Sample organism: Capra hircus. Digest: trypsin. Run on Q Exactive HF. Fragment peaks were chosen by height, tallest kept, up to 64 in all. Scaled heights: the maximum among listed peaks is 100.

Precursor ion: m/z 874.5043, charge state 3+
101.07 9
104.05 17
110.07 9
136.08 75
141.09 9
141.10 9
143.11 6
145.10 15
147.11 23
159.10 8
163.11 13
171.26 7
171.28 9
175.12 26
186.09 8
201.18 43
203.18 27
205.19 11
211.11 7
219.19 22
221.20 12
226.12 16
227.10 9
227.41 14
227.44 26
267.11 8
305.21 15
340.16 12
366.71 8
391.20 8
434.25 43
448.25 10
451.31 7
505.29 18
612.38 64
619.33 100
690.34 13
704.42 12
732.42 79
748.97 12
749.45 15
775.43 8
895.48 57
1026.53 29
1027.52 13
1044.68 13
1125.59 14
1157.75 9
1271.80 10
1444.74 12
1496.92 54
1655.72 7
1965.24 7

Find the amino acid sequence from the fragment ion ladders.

The 3+ precursor ion, m/z 874.5043, has neutral mass 2620.491 Da.

For the y series, read from the C-terminus and start from water plus a proton (19.018):
y1 175.12: +156.10 = R
y 612.38: +437.26 = an unassigned stretch
y 1044.68: +432.30 = K(+304.21)
y 1157.75: +113.07 = L/I
y 1271.80: +114.05 = N
y 1496.92: +225.12 = a mass that would fit P + Q
Intact peptide (MH+) less the final y ion: 1124.58 = an unassigned stretch

The b series goes from the N-terminus, and its starting value is a proton (1.007):
b1 434.25: +433.24 = E with the terminal +304.21
b2 505.29: +71.04 = A
b3 619.33: +114.04 = N
b4 732.42: +113.09 = L/I
b5 895.48: +163.06 = Y
b6 1026.53: +131.05 = M
b7 1125.59: +99.06 = V

Sequence with mass gaps: (itraq8)-EANLYMV(225.12 Da)NLK(itraq8)(437.26 Da)R. L stands for leucine or isoleucine, which have the same mass.

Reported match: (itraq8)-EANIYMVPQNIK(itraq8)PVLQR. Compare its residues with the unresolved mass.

225.12: PQ, 225.111 by calculation
437.26: PVLQ, 437.264 by calculation
The whole peptide comes to 2620.498 Da, against 2620.491 measured.

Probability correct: 99%
Fragment ions: imm. Q (101.07); imm. M (104.05); imm. Y (136.08); y1 (175.12); int. AN (186.09); int. PQ (226.12); whole tag (305.21); int. PQN (340.16); int. NIY (391.20); b1 (434.25); b2 (505.29); y5 (612.38); b3 (619.33); a4 (704.42); b4 (732.42); y10++ (748.97); b5 (895.48); b6 (1026.53); y6 (1044.68); b7 (1125.59); y7 (1157.75); y8 (1271.80); y10 (1496.92)